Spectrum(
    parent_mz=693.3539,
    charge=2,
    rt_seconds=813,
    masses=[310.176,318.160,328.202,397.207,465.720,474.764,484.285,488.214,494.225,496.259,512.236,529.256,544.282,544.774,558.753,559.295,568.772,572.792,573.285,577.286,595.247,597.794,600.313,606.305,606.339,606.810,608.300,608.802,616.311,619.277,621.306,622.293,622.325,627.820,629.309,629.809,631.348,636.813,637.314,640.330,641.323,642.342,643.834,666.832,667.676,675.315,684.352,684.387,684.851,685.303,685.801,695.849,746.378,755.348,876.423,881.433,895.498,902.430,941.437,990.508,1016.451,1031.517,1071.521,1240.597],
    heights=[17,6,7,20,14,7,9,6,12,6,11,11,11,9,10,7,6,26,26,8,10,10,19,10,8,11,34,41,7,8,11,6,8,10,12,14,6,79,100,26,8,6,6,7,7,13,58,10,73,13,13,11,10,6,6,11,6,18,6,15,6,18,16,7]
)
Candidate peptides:
1) IGAGGKFDKDSYK 0.99
Share of listed intensity explained: 57%; Neutral mass: 1384.693 Da
Marked peaks: 310.176 (y2) | 397.207 (y3) | 484.285 (b6) | 494.225 (y4-H2O) | 512.236 (y4) | 544.282 (y9²⁺) | 572.792 (y10²⁺) | 608.300 (y11²⁺) | 608.802 (y11²⁺+i) | 622.325 (y5-H2O) | 627.820 (y12-H2O²⁺) | 631.348 (b7) | 636.813 (y12²⁺) | 637.314 (y12²⁺+i) | 640.330 (y5) | 684.352 (precursor-H2O²⁺) | 684.851 (precursor-NH3²⁺) | 746.378 (b8) | 755.348 (y6) | 902.430 (y7)

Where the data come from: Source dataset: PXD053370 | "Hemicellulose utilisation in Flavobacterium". Organism of origin: Flavobacterium sp. F52. The sample: strain: DSM2064 (UW101); material: whole cells; medium: minimal A medium with glucose. Digestion enzyme: trypsin. Data were collected on Orbitrap Fusion.